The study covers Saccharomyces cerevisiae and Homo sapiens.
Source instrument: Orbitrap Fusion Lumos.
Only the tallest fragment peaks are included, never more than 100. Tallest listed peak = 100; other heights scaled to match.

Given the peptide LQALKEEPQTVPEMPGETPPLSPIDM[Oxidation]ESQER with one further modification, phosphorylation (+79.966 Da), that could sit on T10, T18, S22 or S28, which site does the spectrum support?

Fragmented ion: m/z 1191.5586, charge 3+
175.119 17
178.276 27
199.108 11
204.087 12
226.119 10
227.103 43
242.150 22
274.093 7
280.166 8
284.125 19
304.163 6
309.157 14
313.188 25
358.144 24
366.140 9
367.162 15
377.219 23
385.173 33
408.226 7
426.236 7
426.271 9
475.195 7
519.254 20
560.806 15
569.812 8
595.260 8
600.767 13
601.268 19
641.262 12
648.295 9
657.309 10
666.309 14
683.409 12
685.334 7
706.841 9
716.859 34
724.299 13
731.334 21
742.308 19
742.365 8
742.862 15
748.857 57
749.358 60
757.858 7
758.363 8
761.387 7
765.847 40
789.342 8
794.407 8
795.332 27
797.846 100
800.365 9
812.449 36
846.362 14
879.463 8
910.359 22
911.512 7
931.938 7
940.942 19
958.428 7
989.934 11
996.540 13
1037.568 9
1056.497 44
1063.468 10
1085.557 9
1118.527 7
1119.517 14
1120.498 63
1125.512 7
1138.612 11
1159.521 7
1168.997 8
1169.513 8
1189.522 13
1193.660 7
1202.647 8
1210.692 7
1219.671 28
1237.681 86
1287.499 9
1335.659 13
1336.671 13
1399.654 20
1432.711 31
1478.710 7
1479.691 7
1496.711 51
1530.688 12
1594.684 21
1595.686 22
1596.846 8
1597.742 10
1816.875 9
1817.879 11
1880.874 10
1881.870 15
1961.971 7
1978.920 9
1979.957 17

LQALKEEPQTVPEMPGETPPLS[Phospho]PIDM[Oxidation]ESQER, modified at S22. Modification at S22 explains y13 2+ at 797.846, y10 at 1287.499 and y13 at 1594.684; modification at T18 does not. For y6 at 795.332, y7 at 910.359 and y9 at 1120.498, S22 gives a match and placement on S28 gives none. Modification at S22 explains y13 2+ at 797.846, b11 at 1237.681 and y13 at 1594.684; modification at T10 does not.

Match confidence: 0.99
Fragment annotation: 175.12 [y1], 304.16 [y2], 519.25 [y4], 648.30 [y5], 795.33 [y6], 910.36 [y7], 1120.50 [y9], 1287.50 [y10], 1594.68 [y13], 797.85 [y13 2+], 989.93 [y17 2+], 242.15 [b2], 313.19 [b3], 426.27 [b4], 683.41 [b6], 812.45 [b7], 1037.57 [b9], 1138.61 [b10], 569.81 [b10 2+], 1237.68 [b11], 731.33 [y6-CH4SO], 846.36 [y7-CH4SO], 1056.50 [y9-CH4SO], 1189.52 [y10-H3PO4], 595.26 [y10-H3PO4 2+], 1399.65 [y12-H3PO4], 1496.71 [y13-H3PO4], 1530.69 [y13-CH4SO], 748.86 [y13-H3PO4 2+], 765.85 [y13-CH4SO 2+], 1597.74 [y14-H3PO4], 1880.87 [y17-H3PO4], 940.94 [y17-H3PO4 2+], 1119.52 [y20-H3PO4 2+], 560.81 [b10-H2O 2+], 1219.67 [b11-H2O], 1961.97 [b18-NH3], 1478.71 [b27-H3PO4 2+], 199.11 [internal-TP], 226.12 [internal-PQ], 227.10 [internal-EP], 284.13 [internal-PGE], 358.14 [internal-PEM], 385.17 [internal-PGET], 426.24 [internal-PQTV], 475.20 [internal-PPLS[Phospho]], 641.26 [internal-PEMPGE], 685.33 [internal-PPLS[Phospho]PI], 749.36 [y13-H3PO4 2+ 13C], 1595.69 [y13 13C], 1881.87 [y17-H3PO4 13C]